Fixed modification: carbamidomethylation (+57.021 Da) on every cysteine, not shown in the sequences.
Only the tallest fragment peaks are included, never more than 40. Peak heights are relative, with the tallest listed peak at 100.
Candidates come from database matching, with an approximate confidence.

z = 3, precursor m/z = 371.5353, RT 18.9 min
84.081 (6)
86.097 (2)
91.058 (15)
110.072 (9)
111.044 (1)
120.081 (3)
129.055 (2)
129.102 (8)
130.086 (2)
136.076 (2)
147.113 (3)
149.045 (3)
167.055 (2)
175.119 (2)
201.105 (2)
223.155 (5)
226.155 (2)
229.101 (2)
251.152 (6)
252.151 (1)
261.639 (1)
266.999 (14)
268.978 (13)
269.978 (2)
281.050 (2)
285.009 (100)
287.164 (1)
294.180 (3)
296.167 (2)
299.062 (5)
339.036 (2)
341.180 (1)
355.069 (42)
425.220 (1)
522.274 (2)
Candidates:
1) HLPKDPMFK [almost certain]
Mods: none; Molecular formula: C52H81N13O12S; Calculated mass: 1111.5848 Da; Error: -0.7 ppm; Matched intensity: 20%; Cleavages seen: 5 of 8; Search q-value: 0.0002; Observed mass: 1111.584 Da
Fragment matches:
84.081 (6) (imm K-NH3)
86.097 (2) (imm L/I)
91.058 (15) (?)
110.072 (9) (imm H)
111.044 (1) (?)
120.081 (3) (imm F)
129.055 (2) (?)
129.102 (8) (y1-H2O)
130.086 (2) (y1-NH3)
136.076 (2) (?)
147.113 (3) (y1)
149.045 (3) (?)
167.055 (2) (?)
175.119 (2) (?)
201.105 (2) (?)
223.155 (5) (a2)
226.155 (2) (?)
229.101 (2) (?)
251.152 (6) (b2)
252.151 (1) (?)
261.639 (1) (y4(2+))
266.999 (14) (?)
268.978 (13) (?)
269.978 (2) (?)
281.050 (2) (?)
285.009 (100) (?)
287.164 (1) (b5-H2O(2+))
294.180 (3) (y2)
296.167 (2) (b5(2+))
299.062 (5) (?)
339.036 (2) (?)
341.180 (1) (?)
355.069 (42) (?)
425.220 (1) (y3)
522.274 (2) (y4)

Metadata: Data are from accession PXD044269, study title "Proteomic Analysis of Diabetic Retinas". Source species: Mus musculus. Sample details: strain: C57BL/6J; material: retina; extract: global proteome (no glycan enrichment). The proteins underwent trypsin digestion. The spectra come from LTQ Orbitrap Velos, and fragmentation was by HCD.